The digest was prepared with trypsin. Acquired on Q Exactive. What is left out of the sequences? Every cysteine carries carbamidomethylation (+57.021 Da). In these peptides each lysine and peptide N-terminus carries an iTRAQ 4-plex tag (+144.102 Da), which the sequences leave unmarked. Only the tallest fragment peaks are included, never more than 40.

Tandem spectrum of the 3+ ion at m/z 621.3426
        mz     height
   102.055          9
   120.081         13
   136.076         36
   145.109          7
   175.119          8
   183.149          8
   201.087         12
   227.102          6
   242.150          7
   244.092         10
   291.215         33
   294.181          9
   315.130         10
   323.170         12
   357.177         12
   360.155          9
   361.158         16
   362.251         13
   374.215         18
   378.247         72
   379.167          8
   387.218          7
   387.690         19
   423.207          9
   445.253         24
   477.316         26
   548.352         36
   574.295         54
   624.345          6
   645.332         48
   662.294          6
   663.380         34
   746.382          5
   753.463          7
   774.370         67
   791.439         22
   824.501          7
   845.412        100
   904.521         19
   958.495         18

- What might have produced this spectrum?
  SAAAEAEAILQDAVSK, probability 99%

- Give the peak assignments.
  845.412 b(8)
378.247 y(2)
774.370 b(7)
574.295 b(5)
645.332 b(6)
548.352 y(4)
663.380 y(5)
291.215 y(1)
477.316 y(3)
445.253 b(4)
791.439 y(6)
904.521 y(7)
374.215 b(3)
958.495 b(9)
201.087 int AE
357.177 int LQD
244.092 int QD
315.130 int QDA
102.055 imm E
145.109 cleaved tag
242.150 int LQ
387.218 y(6)-H2O(2+)
746.382 a(7)

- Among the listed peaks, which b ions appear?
  b3, b4, b5, b6, b7, b8 and b9.

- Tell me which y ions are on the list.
  y1, y2, y3, y4, y5, y6 and y7.